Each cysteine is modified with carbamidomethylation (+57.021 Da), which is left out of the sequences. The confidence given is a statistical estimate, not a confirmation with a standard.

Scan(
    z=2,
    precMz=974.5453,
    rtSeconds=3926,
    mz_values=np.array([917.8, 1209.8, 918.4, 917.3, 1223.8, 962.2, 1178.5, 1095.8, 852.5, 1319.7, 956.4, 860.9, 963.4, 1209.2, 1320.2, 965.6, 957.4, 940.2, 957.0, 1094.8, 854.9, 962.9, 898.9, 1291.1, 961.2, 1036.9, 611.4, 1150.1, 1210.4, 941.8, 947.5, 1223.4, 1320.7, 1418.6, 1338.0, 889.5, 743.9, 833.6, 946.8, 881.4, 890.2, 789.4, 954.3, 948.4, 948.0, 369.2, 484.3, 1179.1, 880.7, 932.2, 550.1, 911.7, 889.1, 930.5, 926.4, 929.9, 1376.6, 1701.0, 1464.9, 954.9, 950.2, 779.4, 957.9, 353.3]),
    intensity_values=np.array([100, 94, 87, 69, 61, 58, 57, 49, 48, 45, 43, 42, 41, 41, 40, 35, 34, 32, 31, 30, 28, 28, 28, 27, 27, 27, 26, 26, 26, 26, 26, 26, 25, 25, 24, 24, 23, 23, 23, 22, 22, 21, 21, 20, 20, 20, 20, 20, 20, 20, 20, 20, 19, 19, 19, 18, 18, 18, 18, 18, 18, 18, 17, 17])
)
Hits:
1. GLLSLLQGADKLQTFDTK, 0.98
Modified residues: none
Precursor error: +4.3 ppm
Explained intensity: 20%
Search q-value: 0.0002
Measured neutral mass: 1947.076 Da
What each peak is: 611.4 [y5]; 852.5 [y7 +LQ]; 1095.8 [y9 +DK]; 1223.8 [y11 +GA]; 1464.9 [y13 +LQ]; 484.3 [b5]; 1209.8 [b12]; 1338.0 [b13 +Q]; 1701.0 [b16 +TFD]; 353.3 [b4-18]; 965.6 [prec-18^2]

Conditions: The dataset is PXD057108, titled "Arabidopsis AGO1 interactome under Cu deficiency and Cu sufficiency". The sample under study is from Arabidopsis thaliana. Sample details: strain: Col-0; material: seedlings; time: 12 days growth; extract: Strep-Tactin affinity purification of TST-AGO1 complexes. The sample was digested using trypsin. Peptides were fragmented with CID and the spectra were recorded on Orbitrap Fusion. Fragment m/z values are accurate only to about 0.5.